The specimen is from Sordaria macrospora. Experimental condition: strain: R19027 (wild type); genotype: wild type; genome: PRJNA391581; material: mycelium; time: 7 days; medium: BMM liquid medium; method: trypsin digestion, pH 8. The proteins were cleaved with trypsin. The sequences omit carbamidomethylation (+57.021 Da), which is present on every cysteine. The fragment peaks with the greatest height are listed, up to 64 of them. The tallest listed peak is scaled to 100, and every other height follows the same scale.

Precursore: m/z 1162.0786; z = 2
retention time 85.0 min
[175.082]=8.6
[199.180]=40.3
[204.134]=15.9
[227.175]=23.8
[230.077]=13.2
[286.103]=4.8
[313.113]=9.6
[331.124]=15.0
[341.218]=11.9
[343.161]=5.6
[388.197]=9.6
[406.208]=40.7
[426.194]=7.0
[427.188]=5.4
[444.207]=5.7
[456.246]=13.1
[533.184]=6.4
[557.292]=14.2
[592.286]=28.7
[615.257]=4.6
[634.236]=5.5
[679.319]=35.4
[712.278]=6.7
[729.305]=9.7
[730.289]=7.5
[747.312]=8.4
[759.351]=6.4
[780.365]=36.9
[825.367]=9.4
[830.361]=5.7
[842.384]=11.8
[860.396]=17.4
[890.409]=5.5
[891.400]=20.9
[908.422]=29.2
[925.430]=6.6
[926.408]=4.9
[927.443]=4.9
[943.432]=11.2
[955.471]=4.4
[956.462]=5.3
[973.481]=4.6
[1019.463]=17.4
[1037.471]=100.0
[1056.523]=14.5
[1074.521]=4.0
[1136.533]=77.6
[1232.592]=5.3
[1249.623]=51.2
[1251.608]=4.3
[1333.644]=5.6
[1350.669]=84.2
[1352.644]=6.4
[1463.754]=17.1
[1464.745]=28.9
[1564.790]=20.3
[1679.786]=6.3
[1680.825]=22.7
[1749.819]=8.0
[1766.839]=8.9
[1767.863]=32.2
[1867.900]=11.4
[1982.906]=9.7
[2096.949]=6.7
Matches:
* LINDTSDTLTLVEQTSWW[Oxidation]GK | 90%
Mods: oxidation on W18
Elemental formula: C103H159N25O36
Calculated monoisotopic mass: 2322.1380 Da
Backbone bonds with an ion: 16 of 19
Source protein: Fruit body lectin homologue (tap1, Q50IV4)
Residues: 9-28
Observed mass: 2322.143 Da
Peak identities: 199.18: a2 | 204.13: y2 | 227.18: b2 | 230.08: internal ND | 313.11: internal NDT-H2O | 331.12: internal NDT | 341.22: b3 | 343.16: internal IND | 388.20: y3-H2O | 406.21: y3 | 444.21: internal INDT | 456.25: b4 | 557.29: b5 | 592.29: y4 | 679.32: y5 | 759.35: b7 | 780.37: y6 | 842.38: b8-H2O | 860.40: b8 | 890.41: y7-H2O | 891.40: y7-NH3 | 908.42: y7 | 955.47: b9-H2O | 956.46: b9-NH3 | 973.48: b9 | 1019.46: y8-H2O | 1037.47: y8 | 1056.52: b10-H2O | 1074.52: b10 | 1136.53: y9 | 1232.59: y10-NH3 | 1249.62: y10 | 1333.64: y11-NH3 | 1350.67: y11 | 1463.75: y12 | 1464.75: y12 isotope | 1564.79: y13 | 1749.82: y15-NH3 | 1766.84: y15 | 1867.90: y16 | 1982.91: y17 | 2096.95: y18